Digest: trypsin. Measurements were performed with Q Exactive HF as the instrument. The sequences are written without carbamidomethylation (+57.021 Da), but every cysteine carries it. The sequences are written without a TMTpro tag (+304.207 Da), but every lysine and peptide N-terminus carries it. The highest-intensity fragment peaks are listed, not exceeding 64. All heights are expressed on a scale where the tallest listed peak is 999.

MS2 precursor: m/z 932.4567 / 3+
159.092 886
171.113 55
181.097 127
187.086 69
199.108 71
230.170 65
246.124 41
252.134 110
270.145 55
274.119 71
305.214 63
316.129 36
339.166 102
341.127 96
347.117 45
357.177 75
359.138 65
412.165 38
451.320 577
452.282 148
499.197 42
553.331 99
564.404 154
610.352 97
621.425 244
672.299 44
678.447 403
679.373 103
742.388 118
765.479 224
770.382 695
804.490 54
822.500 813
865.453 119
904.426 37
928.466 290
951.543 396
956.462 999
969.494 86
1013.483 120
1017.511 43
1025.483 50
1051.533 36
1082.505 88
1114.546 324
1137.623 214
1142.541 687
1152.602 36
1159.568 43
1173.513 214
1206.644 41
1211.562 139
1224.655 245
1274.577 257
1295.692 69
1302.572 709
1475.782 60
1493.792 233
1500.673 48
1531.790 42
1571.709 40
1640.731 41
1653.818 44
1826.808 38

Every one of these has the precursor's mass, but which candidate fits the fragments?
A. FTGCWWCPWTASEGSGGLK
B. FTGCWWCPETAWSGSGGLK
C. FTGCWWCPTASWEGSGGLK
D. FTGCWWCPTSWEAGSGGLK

Result: C, FTGCWWCPTASWEGSGGLK.

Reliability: 0.99
Interpreted peaks:
immonium W: 159.092
GL internal: 171.113
PT-H2O internal: 181.097
PT internal: 199.108
SW-CO internal: 246.124
PTA-H2O internal: 252.134
PTA internal: 270.145
SW internal: 274.119
whole tag: 305.214
WE internal: 316.129
CPT-H2O internal: 341.127
CW internal: 347.117
PTAS internal: 357.177
CPT internal: 359.138
y1: 451.320
b1: 452.282
b2: 553.331
y2: 564.404
b3: 610.352
y3: 621.425
PTASWE internal: 672.299
y4: 678.447
a4: 742.388
y5: 765.479
b4: 770.382
y6-H2O: 804.490
y6: 822.500
a5: 928.466
y7: 951.543
b5: 956.462
a6: 1114.546
y8: 1137.623
b6: 1142.541
y9-H2O: 1206.644
y9: 1224.655
a7: 1274.577
y10: 1295.692
b7: 1302.572
y12-H2O: 1475.782
y12: 1493.792
b9: 1500.673
b10: 1571.709
b11-H2O: 1640.731
y13: 1653.818
b12-H2O: 1826.808